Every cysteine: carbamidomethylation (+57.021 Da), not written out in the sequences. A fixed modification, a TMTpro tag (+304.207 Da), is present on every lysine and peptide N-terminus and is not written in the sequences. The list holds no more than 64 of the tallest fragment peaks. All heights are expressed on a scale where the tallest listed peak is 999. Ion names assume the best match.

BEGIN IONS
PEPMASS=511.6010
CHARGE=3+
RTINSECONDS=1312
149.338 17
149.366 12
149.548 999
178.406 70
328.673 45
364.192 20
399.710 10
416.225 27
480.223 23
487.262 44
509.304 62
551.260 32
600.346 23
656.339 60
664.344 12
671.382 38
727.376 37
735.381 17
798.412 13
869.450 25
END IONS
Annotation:
mz,ion
416.225,y4-CH4SO
480.223,y4
487.262,y5-CH4SO
509.304,b2
551.260,y5
600.346,y6-CH4SO
656.339,b3
664.344,y6
671.382,y7-CH4SO
727.376,b4
735.381,y7
798.412,b5
869.450,b6
Matches: {"FGM(+15.99)AAALAGTM(+15.99)R": "99%"}
Mods: oxidation on M3 and oxidation on M11; Calculated mass: 1531.7812 Da; Error: +0.0 ppm; Bond coverage: 7 of 11; Protein: Very long-chain specific acyl-CoA dehydrogenase, mitochondrial (ACADVL, P49748); Taxon: Homo sapiens; Stretches of unproven order: F1-G2, G9-R12

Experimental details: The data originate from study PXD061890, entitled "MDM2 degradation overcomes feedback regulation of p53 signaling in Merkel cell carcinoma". The sample analysed here came from Homo sapiens. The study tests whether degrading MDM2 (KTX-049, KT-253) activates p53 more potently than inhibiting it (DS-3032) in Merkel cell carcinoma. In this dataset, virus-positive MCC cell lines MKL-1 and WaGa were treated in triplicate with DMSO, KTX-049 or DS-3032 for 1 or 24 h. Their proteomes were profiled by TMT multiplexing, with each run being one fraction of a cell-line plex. Protease used: trypsin. Data were collected with HCD fragmentation on Orbitrap Fusion Lumos.